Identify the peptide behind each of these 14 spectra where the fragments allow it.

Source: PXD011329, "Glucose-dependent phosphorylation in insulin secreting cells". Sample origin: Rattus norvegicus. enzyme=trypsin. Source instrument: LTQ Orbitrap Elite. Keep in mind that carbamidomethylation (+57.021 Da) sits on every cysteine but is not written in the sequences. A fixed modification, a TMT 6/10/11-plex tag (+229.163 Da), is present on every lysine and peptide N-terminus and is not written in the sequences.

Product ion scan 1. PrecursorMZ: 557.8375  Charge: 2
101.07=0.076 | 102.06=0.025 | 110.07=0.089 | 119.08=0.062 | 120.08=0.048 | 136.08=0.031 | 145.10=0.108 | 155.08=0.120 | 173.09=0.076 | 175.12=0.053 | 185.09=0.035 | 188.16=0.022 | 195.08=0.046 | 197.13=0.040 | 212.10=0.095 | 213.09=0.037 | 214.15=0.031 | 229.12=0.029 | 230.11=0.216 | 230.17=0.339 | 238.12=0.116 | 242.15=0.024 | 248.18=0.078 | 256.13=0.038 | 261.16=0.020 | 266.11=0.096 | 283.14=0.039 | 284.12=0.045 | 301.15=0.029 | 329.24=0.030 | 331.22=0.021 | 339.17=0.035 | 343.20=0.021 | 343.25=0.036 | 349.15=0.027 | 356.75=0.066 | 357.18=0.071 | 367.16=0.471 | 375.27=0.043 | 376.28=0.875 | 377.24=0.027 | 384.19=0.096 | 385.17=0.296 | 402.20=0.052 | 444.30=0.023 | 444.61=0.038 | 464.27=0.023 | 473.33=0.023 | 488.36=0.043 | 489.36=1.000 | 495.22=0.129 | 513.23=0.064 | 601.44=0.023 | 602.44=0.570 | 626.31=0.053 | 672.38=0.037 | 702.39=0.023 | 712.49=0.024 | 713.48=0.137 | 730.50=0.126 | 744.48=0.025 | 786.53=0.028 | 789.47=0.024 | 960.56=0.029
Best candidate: unidentified

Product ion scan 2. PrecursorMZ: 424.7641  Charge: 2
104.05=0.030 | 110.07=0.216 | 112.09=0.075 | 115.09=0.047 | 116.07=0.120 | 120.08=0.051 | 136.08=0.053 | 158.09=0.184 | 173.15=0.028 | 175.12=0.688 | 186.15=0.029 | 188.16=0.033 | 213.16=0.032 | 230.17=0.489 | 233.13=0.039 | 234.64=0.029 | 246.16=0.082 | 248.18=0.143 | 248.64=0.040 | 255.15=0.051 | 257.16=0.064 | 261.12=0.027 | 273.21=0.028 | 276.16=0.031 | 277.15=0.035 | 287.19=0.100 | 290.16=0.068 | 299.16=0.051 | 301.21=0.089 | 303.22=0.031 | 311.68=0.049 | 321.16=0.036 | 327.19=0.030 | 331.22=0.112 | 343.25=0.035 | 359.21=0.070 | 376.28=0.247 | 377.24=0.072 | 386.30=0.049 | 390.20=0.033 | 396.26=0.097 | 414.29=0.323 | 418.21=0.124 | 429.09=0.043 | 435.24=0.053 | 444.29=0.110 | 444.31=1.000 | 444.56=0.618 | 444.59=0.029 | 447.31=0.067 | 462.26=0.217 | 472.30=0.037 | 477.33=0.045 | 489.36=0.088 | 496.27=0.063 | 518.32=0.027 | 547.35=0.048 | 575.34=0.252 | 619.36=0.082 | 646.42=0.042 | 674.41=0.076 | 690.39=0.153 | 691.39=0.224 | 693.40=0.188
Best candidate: unassigned

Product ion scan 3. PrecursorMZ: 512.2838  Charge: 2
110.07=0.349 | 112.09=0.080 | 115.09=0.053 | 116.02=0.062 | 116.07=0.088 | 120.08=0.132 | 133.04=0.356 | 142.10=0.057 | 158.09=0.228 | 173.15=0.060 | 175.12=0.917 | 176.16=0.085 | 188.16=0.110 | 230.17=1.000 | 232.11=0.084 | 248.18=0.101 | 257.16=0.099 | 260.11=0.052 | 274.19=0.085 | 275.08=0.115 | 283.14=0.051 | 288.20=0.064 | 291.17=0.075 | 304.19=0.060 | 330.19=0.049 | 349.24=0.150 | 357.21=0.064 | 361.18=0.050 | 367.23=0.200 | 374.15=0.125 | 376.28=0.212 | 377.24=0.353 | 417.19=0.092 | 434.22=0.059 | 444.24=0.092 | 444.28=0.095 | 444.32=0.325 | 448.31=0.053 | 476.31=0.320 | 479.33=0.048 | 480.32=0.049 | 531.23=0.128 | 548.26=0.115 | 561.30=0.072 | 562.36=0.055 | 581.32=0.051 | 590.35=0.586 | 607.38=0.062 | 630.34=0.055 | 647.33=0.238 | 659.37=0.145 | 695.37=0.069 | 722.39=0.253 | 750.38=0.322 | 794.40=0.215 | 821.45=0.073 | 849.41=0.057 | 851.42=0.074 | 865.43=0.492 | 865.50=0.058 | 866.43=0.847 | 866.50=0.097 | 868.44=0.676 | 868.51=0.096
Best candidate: not identified

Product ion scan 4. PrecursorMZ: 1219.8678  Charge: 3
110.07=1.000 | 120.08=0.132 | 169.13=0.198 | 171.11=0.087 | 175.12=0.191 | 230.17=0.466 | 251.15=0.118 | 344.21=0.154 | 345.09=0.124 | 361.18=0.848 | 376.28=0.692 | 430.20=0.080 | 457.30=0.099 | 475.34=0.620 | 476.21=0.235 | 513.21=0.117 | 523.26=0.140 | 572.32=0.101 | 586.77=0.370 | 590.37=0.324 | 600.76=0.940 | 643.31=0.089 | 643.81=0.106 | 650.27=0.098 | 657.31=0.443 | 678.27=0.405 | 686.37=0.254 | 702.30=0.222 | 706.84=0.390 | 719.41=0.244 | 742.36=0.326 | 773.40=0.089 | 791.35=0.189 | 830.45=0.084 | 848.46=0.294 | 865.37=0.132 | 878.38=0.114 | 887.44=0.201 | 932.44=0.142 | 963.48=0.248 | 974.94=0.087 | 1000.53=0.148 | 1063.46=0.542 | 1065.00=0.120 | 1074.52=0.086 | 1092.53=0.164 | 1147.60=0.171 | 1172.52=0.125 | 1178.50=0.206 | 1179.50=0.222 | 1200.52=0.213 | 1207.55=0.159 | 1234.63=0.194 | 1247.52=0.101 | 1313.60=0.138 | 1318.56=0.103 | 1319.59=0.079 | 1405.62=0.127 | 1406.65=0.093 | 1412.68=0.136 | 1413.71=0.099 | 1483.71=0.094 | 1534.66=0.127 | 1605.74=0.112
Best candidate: not identified

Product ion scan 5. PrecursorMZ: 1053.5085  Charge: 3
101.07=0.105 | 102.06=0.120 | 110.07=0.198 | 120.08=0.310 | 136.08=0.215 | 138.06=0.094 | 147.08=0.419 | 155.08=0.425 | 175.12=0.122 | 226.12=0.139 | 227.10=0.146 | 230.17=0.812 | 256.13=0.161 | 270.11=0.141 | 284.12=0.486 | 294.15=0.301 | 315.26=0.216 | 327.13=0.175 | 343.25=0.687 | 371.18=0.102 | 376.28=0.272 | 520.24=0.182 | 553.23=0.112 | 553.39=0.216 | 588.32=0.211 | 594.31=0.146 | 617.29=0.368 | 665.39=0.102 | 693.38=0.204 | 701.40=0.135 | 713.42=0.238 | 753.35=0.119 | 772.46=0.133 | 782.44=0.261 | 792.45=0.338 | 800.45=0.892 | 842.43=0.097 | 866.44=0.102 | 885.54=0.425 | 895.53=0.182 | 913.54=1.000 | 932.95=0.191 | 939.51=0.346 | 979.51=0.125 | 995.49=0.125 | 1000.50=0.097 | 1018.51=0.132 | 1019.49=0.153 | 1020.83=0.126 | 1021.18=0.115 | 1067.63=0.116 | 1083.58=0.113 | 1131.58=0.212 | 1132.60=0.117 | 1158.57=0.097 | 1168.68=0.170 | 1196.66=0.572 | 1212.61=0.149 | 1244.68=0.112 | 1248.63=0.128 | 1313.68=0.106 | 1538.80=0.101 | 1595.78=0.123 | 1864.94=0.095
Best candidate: no reliable match

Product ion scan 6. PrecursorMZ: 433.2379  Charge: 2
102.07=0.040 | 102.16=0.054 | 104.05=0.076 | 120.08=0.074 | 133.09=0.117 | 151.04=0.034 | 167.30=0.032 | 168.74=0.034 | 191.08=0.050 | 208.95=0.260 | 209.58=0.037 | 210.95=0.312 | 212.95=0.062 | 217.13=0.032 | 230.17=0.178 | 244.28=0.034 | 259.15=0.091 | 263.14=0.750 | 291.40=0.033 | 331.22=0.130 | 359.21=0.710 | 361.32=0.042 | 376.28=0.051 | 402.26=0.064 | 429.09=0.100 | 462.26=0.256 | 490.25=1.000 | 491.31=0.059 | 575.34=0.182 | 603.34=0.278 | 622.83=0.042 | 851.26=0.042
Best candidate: none found

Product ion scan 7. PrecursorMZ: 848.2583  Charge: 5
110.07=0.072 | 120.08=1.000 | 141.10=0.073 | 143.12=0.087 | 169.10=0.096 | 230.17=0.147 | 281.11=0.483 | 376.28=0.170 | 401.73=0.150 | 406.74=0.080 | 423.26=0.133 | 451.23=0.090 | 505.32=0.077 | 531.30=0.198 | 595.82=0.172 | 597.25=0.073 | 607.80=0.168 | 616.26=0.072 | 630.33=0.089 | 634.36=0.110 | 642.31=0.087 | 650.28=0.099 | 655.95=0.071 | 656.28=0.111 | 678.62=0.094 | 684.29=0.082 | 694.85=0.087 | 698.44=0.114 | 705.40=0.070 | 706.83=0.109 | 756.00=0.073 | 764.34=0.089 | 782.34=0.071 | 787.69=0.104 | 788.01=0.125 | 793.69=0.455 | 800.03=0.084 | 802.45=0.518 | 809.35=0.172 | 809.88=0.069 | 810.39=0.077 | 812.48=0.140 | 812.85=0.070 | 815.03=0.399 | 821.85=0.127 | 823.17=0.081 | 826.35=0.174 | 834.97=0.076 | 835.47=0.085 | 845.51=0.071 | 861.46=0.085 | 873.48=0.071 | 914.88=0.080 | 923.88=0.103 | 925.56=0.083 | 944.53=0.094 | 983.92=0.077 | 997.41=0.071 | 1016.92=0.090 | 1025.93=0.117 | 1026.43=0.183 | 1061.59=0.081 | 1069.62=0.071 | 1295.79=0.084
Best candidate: none found

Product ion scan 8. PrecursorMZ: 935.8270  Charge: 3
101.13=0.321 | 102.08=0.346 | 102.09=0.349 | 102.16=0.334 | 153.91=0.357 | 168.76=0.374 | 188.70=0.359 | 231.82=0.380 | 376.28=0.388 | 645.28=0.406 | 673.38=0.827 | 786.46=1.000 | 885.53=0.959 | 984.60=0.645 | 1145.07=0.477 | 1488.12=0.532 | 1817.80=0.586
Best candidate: no peptide assigned

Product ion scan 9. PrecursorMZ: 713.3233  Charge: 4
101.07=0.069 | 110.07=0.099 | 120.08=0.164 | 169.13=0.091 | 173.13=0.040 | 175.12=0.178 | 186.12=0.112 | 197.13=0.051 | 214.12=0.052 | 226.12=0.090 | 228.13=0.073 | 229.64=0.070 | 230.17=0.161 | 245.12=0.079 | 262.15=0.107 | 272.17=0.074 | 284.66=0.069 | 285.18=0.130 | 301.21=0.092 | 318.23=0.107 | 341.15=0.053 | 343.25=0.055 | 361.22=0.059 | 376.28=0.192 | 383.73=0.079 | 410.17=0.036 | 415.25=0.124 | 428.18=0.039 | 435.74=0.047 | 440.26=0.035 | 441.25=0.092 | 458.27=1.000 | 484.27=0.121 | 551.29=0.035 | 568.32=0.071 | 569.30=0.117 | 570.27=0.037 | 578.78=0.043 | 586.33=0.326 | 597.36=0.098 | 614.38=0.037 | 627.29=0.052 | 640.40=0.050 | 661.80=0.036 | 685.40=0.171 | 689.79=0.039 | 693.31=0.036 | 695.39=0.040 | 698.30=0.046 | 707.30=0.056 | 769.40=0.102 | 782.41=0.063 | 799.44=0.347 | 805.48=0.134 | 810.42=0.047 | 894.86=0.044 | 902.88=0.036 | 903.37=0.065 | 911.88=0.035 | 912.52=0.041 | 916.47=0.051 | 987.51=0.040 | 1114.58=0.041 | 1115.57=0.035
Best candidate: no reliable match

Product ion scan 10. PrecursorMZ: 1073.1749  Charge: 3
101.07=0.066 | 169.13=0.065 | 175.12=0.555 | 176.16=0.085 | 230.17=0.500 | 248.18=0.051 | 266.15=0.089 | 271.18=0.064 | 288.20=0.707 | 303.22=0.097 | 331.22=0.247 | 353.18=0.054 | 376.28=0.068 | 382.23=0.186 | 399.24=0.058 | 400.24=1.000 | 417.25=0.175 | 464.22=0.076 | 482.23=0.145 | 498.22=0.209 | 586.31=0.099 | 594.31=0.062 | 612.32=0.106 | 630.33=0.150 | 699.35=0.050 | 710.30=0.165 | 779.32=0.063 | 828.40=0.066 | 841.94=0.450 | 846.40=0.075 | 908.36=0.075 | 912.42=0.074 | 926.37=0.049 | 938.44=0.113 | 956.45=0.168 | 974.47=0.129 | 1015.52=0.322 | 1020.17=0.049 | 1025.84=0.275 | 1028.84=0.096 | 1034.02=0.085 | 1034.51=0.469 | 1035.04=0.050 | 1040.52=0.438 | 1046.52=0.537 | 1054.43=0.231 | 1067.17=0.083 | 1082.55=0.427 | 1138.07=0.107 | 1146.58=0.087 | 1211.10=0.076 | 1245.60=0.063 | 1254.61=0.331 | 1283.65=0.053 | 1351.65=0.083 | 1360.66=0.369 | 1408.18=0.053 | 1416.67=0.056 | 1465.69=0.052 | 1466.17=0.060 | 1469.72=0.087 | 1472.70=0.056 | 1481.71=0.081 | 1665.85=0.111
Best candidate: TS[Phospho]PDSEQPPASEPVWERPWSVEEIR [99%]
Elemental formula: C136[13C]4H211N35[15N]O49P
What each peak is:
ion	m/z
immonium Q	101.07
y1	175.12
whole tag	230.17
int PPA	266.15
y2-NH3	271.18
y2	288.20
a1	303.22
b1	331.22
int PPAS	353.18
y3-H2O	399.24
b2-H3PO4	400.24
y3	417.25
int PPASE	482.23
b2	498.22
y9^2+	586.31
b4-H3PO4	612.32
b5-H3PO4	699.35
b4	710.30
b5-H2O	779.32
b6-H3PO4	828.40
y13^2+	841.94
b6-H2O	908.36
b6	926.37
b7-H3PO4	956.45
y8	1015.52
y17^2+	1034.02
p-H3PO4^3+	1040.52
b7	1054.43
p-H2O^3+	1067.17
y18^2+	1082.55
y19-NH3^2+	1138.07
y19^2+	1146.58
y20^2+	1211.10
y21-H2O^2+	1245.60
y21^2+	1254.61
y10-NH3	1283.65
y23-H2O^2+	1351.65
y23^2+	1360.66
b23-H3PO4^2+	1416.67
y11-NH3	1469.72
y13-NH3	1665.85

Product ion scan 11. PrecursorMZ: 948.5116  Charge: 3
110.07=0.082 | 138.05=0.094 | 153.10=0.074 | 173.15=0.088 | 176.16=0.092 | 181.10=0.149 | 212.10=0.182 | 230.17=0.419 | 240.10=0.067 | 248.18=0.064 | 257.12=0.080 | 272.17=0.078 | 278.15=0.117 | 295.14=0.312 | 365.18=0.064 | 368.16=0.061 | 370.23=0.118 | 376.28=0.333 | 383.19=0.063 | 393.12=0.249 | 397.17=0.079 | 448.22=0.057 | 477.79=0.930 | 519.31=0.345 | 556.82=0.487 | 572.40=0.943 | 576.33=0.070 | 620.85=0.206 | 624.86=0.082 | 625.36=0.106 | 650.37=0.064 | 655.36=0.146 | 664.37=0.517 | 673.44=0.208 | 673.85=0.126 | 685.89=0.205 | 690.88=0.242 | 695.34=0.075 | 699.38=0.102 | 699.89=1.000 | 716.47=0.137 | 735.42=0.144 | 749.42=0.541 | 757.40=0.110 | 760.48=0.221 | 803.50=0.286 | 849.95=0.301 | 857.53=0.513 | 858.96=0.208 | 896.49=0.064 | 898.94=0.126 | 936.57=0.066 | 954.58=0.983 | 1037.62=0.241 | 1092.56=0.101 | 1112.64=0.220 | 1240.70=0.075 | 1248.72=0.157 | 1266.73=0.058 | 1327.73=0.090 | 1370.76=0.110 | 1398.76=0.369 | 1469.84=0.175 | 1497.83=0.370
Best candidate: EKSPPDQSAVPNT[Phospho]PPSTPVK [99%]
Elemental formula: C114[13C]12H207N27[15N]3O41P; Source protein: Alpha-adducin (Add1, Q63028)
What each peak is:
ion	m/z
int PN	212.10
whole tag	230.17
y1	376.28
int PPST	383.19
int PNT[Phospho]	393.12
y7^2+	477.79
y8-H3PO4^2+	519.31
b6^2+	556.82
y3	572.40
y9-H3PO4^2+	576.33
b7^2+	620.85
y10-H3PO4^2+	624.86
y10-H3PO4^2+ isotope	625.36
b8-H2O^2+	655.36
b8^2+	664.37
y4	673.44
y10^2+	673.85
b9-H2O^2+	690.88
b9^2+	699.89
b2	716.47
b10^2+	749.42
y5	760.48
b3	803.50
y6	857.53
b13-H3PO4^2+	896.49
y7-H2O	936.57
y7	954.58
y8-H3PO4	1037.62
b6	1112.64
b7	1240.70
y10-H3PO4	1248.72
b8	1327.73
a9	1370.76
b9	1398.76
a10	1469.84
b10	1497.83

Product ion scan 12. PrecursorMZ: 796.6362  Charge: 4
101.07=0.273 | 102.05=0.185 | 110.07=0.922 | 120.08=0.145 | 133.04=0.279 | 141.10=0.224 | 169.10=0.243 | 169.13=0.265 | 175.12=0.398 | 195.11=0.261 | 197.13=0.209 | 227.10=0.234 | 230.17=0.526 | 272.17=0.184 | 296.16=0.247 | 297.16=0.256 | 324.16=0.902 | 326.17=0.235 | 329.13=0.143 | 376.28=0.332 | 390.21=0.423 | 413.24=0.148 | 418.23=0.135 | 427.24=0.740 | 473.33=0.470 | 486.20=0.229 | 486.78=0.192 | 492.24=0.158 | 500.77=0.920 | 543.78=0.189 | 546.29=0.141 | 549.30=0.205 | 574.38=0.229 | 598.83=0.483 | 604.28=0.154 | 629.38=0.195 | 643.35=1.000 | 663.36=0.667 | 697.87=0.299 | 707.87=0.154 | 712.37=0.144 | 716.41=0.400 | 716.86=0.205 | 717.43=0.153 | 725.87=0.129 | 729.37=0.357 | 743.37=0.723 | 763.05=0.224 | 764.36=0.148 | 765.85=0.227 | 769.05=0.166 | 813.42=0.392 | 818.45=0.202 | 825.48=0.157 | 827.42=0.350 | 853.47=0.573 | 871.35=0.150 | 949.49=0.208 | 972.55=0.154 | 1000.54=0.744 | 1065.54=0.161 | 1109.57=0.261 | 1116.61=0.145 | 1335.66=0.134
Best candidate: ANTLSHFPVECPAPPEPAQTS[Phospho]PGVSQR [98%]
Elemental formula: C132[13C]4H213N37[15N]O46PS; Source protein: TBC1 domain family member 1 (Tbc1d1, A0A8I5ZMX5)
What each peak is:
ion	m/z
immonium Q	101.07
immonium E	102.05
immonium H	110.07
immonium F	120.08
immonium C(cam)	133.04
int PA-CO	141.10
int PA	169.10
int PV-CO	169.13
y1	175.12
int PP	195.11
int PV	197.13
int PE	227.10
whole tag	230.17
int PAQ	297.16
int PPE	324.16
int PVE	326.17
int CPA	329.13
y3	390.21
b6-H2O^2+	418.23
b6^2+	427.24
int PVEC	486.20
int PAPPE	492.24
b7^2+	500.77
y5	546.29
b8^2+	549.30
b9^2+	598.83
y11^2+	604.28
b4	629.38
y6	643.35
b10^2+	663.36
y7-H3PO4	712.37
b5	716.41
y14-H3PO4^2+	716.86
b11^2+	743.37
y14^2+	765.85
y8-H3PO4	813.42
a6	825.48
b13^2+	827.42
b6	853.47
a7	972.55
b7	1000.54
y11-H3PO4	1109.57
y13-H3PO4	1335.66

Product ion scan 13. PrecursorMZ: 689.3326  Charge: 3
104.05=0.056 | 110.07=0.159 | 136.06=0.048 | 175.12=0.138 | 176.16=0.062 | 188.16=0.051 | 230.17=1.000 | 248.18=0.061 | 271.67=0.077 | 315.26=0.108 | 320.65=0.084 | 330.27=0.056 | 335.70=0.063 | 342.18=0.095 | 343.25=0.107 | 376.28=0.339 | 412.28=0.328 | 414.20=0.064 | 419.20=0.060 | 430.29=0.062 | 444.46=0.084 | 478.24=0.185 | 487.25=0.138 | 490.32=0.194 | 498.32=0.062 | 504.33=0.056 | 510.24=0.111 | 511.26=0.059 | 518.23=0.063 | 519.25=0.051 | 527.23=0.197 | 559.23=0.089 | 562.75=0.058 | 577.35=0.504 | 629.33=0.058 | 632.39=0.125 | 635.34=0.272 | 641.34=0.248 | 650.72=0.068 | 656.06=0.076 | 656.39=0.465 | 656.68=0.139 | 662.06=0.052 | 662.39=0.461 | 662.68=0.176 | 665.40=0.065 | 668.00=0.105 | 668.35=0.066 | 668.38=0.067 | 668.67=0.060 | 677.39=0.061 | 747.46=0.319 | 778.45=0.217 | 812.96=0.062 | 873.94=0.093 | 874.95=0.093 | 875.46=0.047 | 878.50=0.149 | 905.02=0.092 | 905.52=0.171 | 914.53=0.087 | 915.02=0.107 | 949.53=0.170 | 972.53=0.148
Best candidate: SRS[Phospho]QSM[Oxidation]DAMGLSNK [50%] / S[Phospho]RSQSM[Oxidation]DAMGLSNK [45%]
Localization is not certain.
Source protein: Rap1 GTPase-activating protein (Rap1gap, A0A8I5ZN32)
What each peak is, taking the likeliest candidate:
ion	m/z
immonium M	104.05
whole tag	230.17
b3-H3PO4^2+	271.67
b3^2+	320.65
b4-H3PO4^2+	335.70
y1	376.28
b5-H2O^2+	419.20
y2	490.32
b7-H3PO4^2+	510.24
b7^2+	559.23
y3	577.35
p-H3PO4^3+	656.68
p-CH4SO^3+	668.00
y5	747.46
y6	878.50
y7	949.53

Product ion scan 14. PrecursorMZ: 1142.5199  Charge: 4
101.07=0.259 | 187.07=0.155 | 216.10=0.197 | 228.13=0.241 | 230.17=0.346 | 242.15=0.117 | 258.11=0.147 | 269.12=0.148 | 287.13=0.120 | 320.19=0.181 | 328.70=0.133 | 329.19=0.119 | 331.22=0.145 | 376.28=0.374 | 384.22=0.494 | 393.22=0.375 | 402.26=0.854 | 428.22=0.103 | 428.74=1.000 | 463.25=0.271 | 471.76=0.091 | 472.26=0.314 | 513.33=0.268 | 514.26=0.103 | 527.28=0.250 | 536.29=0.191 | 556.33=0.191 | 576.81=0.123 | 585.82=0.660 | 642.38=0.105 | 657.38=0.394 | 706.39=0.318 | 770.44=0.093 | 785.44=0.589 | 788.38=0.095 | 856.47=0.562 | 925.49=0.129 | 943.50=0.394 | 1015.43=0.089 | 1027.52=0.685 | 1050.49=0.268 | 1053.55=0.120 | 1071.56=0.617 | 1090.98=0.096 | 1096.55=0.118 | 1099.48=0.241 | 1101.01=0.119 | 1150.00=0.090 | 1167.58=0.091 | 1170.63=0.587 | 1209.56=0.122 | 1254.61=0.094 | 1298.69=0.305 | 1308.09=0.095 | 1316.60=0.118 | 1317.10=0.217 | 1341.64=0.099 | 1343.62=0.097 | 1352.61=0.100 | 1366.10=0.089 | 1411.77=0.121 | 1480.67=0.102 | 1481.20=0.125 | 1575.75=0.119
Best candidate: TAPGTQASQVQLGEAAGSASETPAGTES[Phospho]PHSSAS[Phospho]PCQEHK [85%] / TAPGTQASQVQLGEAAGSASETPAGT[Phospho]ESPHSSAS[Phospho]PCQEHK [10%]
Localization is not certain.
Elemental formula: C176[13C]8H296N52[15N]2O75P2S
What each peak is, taking the likeliest candidate:
ion	m/z
immonium Q	101.07
int GE	187.07
int SQ	216.10
int QV	228.13
whole tag	230.17
int QL	242.15
int QE	258.11
int GTQ-H2O	269.12
int GTQ	287.13
b1	331.22
y1	376.28
b2	402.26
int QLGE	428.22
y2	513.33
y6^2+	514.26
b4	556.33
y3	642.38
b5	657.38
y4	770.44
b6	785.44
y12-H3PO4^2+	788.38
b7	856.47
b8-H2O	925.49
b8	943.50
y16-H3PO4^2+	1015.43
y6	1027.52
b9-H2O	1053.55
b9	1071.56
y7-H3PO4	1096.55
y18-H3PO4^2+	1099.48
y19-H3PO4^2+	1150.00
y8-H3PO4	1167.58
b10	1170.63
y9-H3PO4	1254.61
b11	1298.69
y10-H3PO4	1341.64
b12	1411.77
y12-H3PO4	1575.75